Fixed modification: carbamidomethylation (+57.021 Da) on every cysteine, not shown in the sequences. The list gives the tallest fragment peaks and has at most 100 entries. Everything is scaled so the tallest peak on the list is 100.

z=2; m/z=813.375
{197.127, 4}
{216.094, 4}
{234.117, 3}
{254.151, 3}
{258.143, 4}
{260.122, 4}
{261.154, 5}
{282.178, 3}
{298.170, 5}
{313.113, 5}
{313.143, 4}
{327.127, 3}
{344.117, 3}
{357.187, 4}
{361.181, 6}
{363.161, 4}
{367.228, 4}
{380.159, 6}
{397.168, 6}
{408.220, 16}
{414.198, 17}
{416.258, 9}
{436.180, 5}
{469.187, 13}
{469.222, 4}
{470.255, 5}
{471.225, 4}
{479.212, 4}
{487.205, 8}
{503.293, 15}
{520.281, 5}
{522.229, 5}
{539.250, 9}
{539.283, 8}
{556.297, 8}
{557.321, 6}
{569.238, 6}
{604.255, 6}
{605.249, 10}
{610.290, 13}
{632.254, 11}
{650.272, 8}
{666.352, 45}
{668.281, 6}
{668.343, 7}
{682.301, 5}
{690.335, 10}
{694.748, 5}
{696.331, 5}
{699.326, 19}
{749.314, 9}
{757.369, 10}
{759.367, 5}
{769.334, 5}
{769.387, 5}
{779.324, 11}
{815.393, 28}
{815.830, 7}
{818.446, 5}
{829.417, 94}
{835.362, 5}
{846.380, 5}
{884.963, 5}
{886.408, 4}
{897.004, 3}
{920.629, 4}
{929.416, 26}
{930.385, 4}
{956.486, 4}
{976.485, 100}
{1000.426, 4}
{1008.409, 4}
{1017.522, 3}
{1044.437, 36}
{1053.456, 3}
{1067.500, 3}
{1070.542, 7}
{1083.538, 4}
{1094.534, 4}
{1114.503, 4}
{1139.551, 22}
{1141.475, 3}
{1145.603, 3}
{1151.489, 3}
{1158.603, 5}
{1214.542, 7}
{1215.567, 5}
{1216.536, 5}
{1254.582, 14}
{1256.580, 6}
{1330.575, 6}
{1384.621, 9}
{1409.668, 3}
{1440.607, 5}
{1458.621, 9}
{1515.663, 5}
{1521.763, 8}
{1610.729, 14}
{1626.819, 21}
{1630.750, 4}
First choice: ELEDYFYYSQIR - very high, 99%
Mods: none
Backbone bonds with an ion: 7 of 11
Protein match: Cilia- and flagella-associated protein 251 (Cfap251, E9Q743)
Taxon: Mus musculus
Neutral mass: 1624.735 Da
Peak labels:
y7 976.485
y6 829.417
y5 666.352
y8 1139.551
y4 503.293
y9 1254.582
b4-H2O 469.187
b6-H2O 779.324
b5-H2O 632.254
y3 416.258
b5 650.272
b4 487.205

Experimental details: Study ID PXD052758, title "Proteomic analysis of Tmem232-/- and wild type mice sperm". The sample derives from Mus musculus. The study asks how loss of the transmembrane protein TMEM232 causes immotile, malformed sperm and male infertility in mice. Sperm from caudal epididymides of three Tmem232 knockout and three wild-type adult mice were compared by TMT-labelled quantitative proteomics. Conditions of this sample: material: sperm from caudal epididymis; time: 8 weeks old; multiplexed genotypes: Tmem232 knockout and wild type. The protein sample was treated with trypsin for digestion. The instrument in this experiment was timsTOF Pro. Peaks come from MaxQuant's processed lists, in which most multiply charged fragments are given as 1+.